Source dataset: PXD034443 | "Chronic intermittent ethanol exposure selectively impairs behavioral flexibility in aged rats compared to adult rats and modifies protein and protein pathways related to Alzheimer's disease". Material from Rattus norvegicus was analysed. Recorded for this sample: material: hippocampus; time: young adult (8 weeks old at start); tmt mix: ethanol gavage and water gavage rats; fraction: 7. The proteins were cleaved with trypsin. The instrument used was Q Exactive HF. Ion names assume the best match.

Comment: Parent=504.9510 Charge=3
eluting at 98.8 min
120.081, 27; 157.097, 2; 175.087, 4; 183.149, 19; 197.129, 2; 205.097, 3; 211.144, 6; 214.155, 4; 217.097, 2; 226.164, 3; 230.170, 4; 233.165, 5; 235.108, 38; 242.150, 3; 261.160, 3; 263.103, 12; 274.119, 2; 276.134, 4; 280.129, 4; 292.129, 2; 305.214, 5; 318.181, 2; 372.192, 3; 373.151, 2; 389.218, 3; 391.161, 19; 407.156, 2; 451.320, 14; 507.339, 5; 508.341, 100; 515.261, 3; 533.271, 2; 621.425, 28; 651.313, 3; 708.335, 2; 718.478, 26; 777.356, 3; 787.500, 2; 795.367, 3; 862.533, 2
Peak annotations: 451.320 is y1 +K[TMTpro], 226.164 is y1^2, 508.341 is y2 +G, 621.425 is y3 +L, 718.478 is y4 +P, 862.533 is y6 +GS, 263.103 is b2 +DF, 391.161 is b3 +Q, 651.313 is b5 +LF, 708.335 is b6 +G, 795.367 is b7 +S, 787.500 is y5-H2O, 373.151 is b3-H2O, 777.356 is b7-H2O, 235.108 is a2, 183.149 is int PL-CO, 205.097 is int FG, 211.144 is int PL, 214.155 is int QL-CO, 233.165 is int LF-CO, 242.150 is int QL, 261.160 is int LF, 274.119 is int FGS-H2O, 276.134 is int FQ, 292.129 is int FGS, 318.181 is int LFG, 389.218 is int FQL, 120.081 is imm(F), 305.214 is tag ion
First choice: DFQLFGSPLGK[TMTpro] (99%)
Modified residues: a TMTpro tag on K11; Chemical formula: C65[13C]7H110N14[15N]2O19; Theoretical neutral mass: 1511.8309 Da; Backbone bonds with an ion: 8 of 10; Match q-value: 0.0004; Measured neutral mass: 1511.831 Da; Residues the ladder does not order: D1-F2, L4-F5